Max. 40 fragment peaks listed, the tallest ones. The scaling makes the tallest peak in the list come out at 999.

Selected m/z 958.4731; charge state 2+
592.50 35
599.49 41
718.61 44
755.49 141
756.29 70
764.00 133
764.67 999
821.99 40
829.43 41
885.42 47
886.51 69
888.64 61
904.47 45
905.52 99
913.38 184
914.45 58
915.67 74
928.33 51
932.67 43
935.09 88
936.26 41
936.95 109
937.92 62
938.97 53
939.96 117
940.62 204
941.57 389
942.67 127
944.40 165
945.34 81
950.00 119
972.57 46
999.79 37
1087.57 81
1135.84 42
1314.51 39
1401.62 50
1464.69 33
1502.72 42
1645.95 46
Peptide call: KADVTSNIDSSAQFTFGK, fairly confident, 90%
Modified residues: none
Calculated mass: 1914.9323 Da
Explained intensity: 16%
Protein's organism: Saccharomyces cerevisiae
Measured neutral mass: 1914.932 Da
Order not fixed by the main ion series: K1-V4, N7-I8, S11-Q13, T15-K18
Peak assignments:
b(9): 944.40
b(9) M+1: 945.34
y(10): 1087.57
y(13): 1401.62
y(8): 885.42
y(9): 972.57
y(14): 1502.72
b(8): 829.43
y(5): 599.49
y(12): 1314.51
b(14): 1464.69

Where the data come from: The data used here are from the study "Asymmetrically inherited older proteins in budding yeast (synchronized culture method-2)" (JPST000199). The biological source of the sample is Saccharomyces cerevisiae. Sample details: run type: fraction series; material: daughter cells; time: one synchronized cell cycle from virgin G1 cells; fraction: 11. Proteins were subjected to digestion with trypsin. The data come from LTQ Orbitrap. Fragment tolerance: 0.5 m/z.